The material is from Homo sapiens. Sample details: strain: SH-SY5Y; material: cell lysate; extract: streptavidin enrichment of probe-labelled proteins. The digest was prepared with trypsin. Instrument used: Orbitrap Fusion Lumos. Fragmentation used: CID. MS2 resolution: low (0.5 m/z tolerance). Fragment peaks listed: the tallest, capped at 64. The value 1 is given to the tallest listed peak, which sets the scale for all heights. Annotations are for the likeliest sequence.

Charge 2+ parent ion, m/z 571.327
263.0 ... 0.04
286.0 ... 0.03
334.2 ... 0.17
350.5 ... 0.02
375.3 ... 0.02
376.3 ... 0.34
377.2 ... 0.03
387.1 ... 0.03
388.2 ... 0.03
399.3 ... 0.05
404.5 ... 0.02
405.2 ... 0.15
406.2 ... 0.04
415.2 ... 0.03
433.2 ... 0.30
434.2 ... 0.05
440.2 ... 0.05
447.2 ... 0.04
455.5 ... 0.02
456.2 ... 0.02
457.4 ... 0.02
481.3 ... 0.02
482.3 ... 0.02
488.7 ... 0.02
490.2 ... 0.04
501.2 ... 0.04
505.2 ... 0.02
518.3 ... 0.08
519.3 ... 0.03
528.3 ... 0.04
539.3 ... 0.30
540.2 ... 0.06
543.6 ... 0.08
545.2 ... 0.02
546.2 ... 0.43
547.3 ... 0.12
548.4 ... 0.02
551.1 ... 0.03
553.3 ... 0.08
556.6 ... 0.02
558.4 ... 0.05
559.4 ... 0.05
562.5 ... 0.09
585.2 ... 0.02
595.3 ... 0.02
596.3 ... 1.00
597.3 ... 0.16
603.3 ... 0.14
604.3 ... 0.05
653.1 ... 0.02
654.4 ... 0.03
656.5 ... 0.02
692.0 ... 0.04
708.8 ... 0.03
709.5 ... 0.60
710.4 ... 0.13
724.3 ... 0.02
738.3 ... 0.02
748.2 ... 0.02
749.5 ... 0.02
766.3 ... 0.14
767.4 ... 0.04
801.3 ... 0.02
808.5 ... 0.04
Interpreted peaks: {"376.3": "y1 +K[+229.1629]", "539.3": "y2 +Y", "596.3": "y3 +G", "709.5": "y4 +I", "808.5": "y5 +V", "263.0": "b2 +FD", "334.2": "b3 +A", "433.2": "b4 +V", "546.2": "b5 +I", "603.3": "b6 +G", "766.3": "b7 +Y", "415.2": "b4-H2O", "528.3": "b5-H2O", "585.2": "b6-H2O", "518.3": "a5", "405.2": "a4 or y5^2+", "562.5": "prec-H2O^2+", "377.2": "y1 13C", "434.2": "b4 13C", "540.2": "y2 13C", "547.3": "b5 13C", "597.3": "y3 13C", "604.3": "b6 13C", "710.4": "y4 13C", "767.4": "b7 13C"}
Best hit: FDAVIGYK[+229.1629] (high)
PTMs: a TMT 6/10/11-plex tag on K8
Calculated monoisotopic mass: 1140.6382 Da
Matched intensity: 79%
Bonds covered: 6 of 7
From protein: Estradiol 17-beta-dehydrogenase 11 (HSD17B11, Q8NBQ5)
Location: 289-296
Organism: Homo sapiens
Neutral mass: 1140.639 Da
Stretches of unproven order: F1-D2